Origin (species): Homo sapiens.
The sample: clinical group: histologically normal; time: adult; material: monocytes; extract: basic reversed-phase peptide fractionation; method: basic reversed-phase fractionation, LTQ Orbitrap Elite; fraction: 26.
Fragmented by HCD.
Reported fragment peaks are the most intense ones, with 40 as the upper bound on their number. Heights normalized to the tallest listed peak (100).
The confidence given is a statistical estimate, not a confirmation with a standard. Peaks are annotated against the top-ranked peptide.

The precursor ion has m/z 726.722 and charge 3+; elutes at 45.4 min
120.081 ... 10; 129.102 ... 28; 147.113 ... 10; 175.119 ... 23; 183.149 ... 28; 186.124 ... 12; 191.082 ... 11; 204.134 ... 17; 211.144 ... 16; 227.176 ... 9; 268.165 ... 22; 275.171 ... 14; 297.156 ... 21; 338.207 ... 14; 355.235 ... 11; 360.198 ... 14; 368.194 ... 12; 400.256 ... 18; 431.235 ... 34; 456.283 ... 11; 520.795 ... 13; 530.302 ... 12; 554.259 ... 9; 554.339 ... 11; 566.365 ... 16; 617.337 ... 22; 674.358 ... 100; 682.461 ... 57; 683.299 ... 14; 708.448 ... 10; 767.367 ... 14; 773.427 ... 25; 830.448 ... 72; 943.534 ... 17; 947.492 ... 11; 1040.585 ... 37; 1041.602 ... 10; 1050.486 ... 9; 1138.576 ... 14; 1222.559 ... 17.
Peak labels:
| m/z | ion |
|---|---|
| 175.119 | y1 +R |
| 360.198 | y4 +AGG |
| 431.235 | y5 +A |
| 530.302 | y6 +V |
| 617.337 | y7 +S |
| 674.358 | y8 +G |
| 773.427 | y9 +V |
| 830.448 | y10 +G |
| 943.534 | y11 +L |
| 1040.585 | y12 +P |
| 520.795 | y12++ |
| 227.176 | b2 +LL |
| 355.235 | b3 +Q |
| 456.283 | b4 +T |
| 1138.576 | b11 |
| 338.207 | b3-NH3 |
| 183.149 | int PL-CO |
| 211.144 | int PL |
| 268.165 | int PLG |
| 297.156 | int PAQ |
| 368.194 | int PAQA |
| 554.259 | int PAQAGE |
Peptide candidates:
  LLQTPAQAGEEPLGVGSVAAGGR, firm
Modified residues: none | Molecular formula: C93H156N28O32 | Intensity explained: 65% | Bond coverage: 13 of 22 | Species: Homo sapiens | Measured neutral mass: 2177.144 Da